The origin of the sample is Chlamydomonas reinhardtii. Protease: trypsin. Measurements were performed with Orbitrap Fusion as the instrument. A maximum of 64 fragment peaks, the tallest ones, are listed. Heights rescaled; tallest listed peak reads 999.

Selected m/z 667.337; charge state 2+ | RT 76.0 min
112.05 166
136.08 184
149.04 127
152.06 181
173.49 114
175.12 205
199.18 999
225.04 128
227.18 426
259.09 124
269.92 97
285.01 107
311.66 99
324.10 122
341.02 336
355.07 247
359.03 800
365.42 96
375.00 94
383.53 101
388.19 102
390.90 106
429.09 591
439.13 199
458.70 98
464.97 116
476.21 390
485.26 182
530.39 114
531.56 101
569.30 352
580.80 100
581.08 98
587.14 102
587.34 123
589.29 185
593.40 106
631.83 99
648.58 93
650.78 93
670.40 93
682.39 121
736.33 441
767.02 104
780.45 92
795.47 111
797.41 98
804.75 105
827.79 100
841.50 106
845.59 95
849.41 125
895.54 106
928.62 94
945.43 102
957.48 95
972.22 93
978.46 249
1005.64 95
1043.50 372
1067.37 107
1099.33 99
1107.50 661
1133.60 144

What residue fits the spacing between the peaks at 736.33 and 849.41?
The match is leucine or isoleucine (L/I): gap 113.08, residue mass 113.08.

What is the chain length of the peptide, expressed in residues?
11 residues in total.

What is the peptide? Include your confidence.
LIEEIM[+15.9949]IGEDR
ID confidence: very high

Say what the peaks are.
y1+ at 175.12; a2+ at 199.18; b2+ at 227.18; y4+ at 476.21; b4+ at 485.26; y5+ at 589.29; y6+ at 736.33; y7+ at 849.41; y8+ at 978.46; y9-CH4SO+ at 1043.50; y9+ at 1107.50

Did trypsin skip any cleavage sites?
None present.

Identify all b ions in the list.
b2 and b4.